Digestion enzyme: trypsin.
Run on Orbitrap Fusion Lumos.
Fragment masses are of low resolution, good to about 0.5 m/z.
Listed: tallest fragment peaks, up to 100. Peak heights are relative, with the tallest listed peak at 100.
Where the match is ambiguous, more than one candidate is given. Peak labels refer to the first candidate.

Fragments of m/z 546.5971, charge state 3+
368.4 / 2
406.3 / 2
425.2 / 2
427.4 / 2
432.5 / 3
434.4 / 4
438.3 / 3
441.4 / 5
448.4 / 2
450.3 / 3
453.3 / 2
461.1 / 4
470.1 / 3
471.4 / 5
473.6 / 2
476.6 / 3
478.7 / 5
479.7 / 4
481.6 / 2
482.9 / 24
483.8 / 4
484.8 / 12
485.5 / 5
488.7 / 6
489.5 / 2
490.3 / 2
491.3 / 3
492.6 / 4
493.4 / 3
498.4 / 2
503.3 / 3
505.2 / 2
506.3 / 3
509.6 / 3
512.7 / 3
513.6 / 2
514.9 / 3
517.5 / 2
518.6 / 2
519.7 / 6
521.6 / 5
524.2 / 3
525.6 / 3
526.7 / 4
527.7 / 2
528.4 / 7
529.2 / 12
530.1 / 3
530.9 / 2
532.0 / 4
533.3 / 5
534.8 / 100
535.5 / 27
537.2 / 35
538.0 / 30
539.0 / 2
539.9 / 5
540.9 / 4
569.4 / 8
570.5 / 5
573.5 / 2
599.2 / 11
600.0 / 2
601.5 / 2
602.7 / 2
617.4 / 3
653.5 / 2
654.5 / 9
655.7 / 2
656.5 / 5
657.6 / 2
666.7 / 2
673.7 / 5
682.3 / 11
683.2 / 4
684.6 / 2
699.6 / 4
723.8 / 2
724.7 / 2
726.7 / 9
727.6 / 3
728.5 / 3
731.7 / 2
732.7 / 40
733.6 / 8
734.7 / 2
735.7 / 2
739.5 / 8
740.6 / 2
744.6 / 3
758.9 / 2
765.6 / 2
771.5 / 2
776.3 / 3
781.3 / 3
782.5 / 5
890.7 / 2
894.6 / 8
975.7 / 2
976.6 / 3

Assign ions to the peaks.
569.4 = y5 | 739.5 = y7 | 732.7 = y14 2+ | 771.5 = b8 | 535.5 = b11 2+ | 482.9 = y14-H2O 3+ | 740.6 = y7 isotope

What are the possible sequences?
SSTSTHVAQGLYDGSK
Confidence: 0.95
Not ruled out: none in contention

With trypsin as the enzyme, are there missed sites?
No site was missed.